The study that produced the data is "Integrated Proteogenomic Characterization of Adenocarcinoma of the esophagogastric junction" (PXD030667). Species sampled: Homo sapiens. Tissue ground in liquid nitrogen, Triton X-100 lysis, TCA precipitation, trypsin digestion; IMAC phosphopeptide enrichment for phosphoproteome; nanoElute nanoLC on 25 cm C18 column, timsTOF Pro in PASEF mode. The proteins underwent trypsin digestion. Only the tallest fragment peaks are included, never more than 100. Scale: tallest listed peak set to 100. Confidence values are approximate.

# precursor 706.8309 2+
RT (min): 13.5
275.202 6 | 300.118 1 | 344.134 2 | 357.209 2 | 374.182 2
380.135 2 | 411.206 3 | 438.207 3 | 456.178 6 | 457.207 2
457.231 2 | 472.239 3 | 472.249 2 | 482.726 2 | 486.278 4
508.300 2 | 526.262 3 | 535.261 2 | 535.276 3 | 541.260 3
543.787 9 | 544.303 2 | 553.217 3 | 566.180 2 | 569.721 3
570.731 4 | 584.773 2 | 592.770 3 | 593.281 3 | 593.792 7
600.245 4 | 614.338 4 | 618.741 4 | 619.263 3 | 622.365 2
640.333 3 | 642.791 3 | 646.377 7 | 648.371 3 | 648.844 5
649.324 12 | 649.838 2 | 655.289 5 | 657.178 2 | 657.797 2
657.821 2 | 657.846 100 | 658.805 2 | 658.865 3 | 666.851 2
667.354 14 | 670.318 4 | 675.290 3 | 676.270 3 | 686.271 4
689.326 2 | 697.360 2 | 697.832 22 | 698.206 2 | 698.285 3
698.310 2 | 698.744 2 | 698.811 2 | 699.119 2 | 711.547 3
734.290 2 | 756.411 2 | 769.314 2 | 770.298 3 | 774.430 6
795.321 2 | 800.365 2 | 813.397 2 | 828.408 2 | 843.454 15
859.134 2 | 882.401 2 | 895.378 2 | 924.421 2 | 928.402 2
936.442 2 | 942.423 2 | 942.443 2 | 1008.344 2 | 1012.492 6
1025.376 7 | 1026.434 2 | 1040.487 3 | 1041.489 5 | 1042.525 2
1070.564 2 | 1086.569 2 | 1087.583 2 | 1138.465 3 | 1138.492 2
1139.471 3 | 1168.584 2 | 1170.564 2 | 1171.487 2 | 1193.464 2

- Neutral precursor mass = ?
  Applying (m/z − 1.00728) × 2 yields 1411.647 Da.

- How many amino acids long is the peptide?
  Peptide length = 11 residues.

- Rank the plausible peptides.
  DLDKS(ph)QEEIKK
Posterior probability: 99%

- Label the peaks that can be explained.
  LDK internal	357.209
b4	472.239
y8-H3PO4^2	486.278
y8-H2O^2	526.262
y8^2	535.261
b5-H3PO4	541.260
y9-H3PO4^2	543.787
y9^2	592.770
y5	646.377
y10^2	649.324
parent-H3PO4^2	657.846
parent-H2O^2	697.832
parent-NH3^2	698.310
parent-NH3^2 M+1	698.811
y6-H2O	756.411
y6	774.430
y7-H3PO4	843.454
y7-NH3	924.421
b8-NH3	1008.344
b8	1025.376
b9-H3PO4	1040.487
y9-H3PO4	1086.569
b9	1138.465
b9 M+1	1139.471
b10-H3PO4	1168.584

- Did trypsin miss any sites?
  Yes; the enzyme missed 2, after K4 and K10.